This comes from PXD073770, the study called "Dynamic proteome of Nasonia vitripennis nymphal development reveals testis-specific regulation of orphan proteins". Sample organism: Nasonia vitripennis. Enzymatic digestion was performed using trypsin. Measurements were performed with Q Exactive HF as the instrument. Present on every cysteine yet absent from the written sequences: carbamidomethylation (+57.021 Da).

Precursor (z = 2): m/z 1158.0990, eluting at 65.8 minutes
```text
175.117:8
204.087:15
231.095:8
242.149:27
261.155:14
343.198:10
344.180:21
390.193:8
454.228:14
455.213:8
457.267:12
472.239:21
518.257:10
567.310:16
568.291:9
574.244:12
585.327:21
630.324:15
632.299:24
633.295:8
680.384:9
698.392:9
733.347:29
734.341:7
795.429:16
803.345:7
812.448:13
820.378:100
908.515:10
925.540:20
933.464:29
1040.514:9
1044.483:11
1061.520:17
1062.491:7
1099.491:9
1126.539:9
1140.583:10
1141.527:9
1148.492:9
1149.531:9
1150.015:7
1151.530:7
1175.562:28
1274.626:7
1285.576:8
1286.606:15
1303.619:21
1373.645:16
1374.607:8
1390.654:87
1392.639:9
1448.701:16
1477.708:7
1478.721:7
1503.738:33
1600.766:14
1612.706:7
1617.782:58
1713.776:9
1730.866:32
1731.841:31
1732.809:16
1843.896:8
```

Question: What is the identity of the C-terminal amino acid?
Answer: K, lysine.

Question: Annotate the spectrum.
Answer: y7 = 820.378, y12 = 1390.654, y14 = 1617.782, y13 = 1503.738, y15 = 1730.866, y8 = 933.464, y6 = 733.347, y10 = 1175.562, b2 = 242.149, y5 = 632.299, int(TEL) = 344.180, b4 = 472.239, b5 = 585.327, y11 = 1303.619, b8 = 925.540, y9 = 1061.520, b7-NH3 = 795.429, b5-H2O = 567.310, y11-NH3 = 1286.606, y2 = 261.155, b4-H2O = 454.228, y14-NH3 = 1600.766, b7 = 812.448, int(TELL) = 457.267, y4 = 518.257, b3 = 343.198, b8-NH3 = 908.515, b5-NH3 = 568.291, b4-NH3 = 455.213, int(TE) = 231.095, y7-NH3 = 803.345

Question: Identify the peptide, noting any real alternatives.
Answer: LQTELLNLSQNQISTNQENK
Estimated probability: 0.99

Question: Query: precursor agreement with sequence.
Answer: Calculated m/z 1158.0955 implies an error of +3.0 ppm.

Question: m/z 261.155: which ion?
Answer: The peak at m/z 261.155 is assigned to y2, which represents the last 2 residues (NK), charge 1+.

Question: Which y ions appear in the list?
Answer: y2, y4, y5, y6, y7, y8, y9, y10, y11, y12, y13, y14 and y15.

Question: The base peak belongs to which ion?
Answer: Peak at m/z 820.378, assigned y7: the last 7 residues (STNQENK), charge 1+.